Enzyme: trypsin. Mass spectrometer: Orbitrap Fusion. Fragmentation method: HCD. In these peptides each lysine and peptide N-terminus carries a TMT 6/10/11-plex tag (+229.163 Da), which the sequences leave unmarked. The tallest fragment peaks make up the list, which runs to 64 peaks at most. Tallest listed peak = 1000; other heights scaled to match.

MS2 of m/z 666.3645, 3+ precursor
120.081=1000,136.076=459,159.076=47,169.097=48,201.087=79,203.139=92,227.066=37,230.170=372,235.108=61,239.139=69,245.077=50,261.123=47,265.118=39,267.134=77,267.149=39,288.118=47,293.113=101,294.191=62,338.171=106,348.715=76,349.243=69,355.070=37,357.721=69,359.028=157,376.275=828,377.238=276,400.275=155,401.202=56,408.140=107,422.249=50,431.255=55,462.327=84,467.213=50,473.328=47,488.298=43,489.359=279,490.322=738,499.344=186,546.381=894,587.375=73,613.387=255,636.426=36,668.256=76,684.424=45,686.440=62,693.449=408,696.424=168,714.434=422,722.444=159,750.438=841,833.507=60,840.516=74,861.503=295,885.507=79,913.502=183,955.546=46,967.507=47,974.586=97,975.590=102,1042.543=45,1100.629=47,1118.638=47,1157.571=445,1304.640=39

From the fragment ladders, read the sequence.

Neutral mass 1996.072 Da (precursor m/z 666.3645, 3+).

Take water plus a proton (19.018) as the start and read the y series from the C-terminus:
y1 376.275: +357.257 = K(+229.16)
y2 489.359: +113.084 = L/I
y3 546.381: +57.022 = G
y4 693.449: +147.068 = F
y5 840.516: +147.067 = F
y6 955.546: +115.030 = D
Delta (MH+ - last y): 1041.53 = a gap, left open

b ions in order from the N-terminus, measured from a proton (1.007):
b1 377.238: +376.231 = F with the terminal +229.16
b2 490.322: +113.084 = L/I
b3 587.375: +97.053 = P
b4 750.438: +163.063 = Y
b5 913.502: +163.064 = Y
b6 1042.543: +129.041 = E
b7 1157.571: +115.028 = D
b8 1304.640: +147.069 = F

The peptide FLPYYEDFFGIK is the match, with a theoretical mass of 1996.075 Da. These steps cannot tell L from I.

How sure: 0.99
Annotation: imm F 120.081; imm Y 136.076; internal-ED-H2O 227.066; tag ion 230.170; internal-ED 245.077; internal-PY 261.123; internal-YE-CO 265.118; internal-YE 293.113; a1 349.243; y1 376.275; b1 377.238; internal-YED 408.140; a2 462.327; y2 489.359; b2 490.322; y3 546.381; b3 587.375; internal-PYYED 668.256; y4 693.449; a4 722.444; b4 750.438; y5 840.516; a5 885.507; b5 913.502; y6 955.546; b6 1042.543; b7 1157.571; b8 1304.640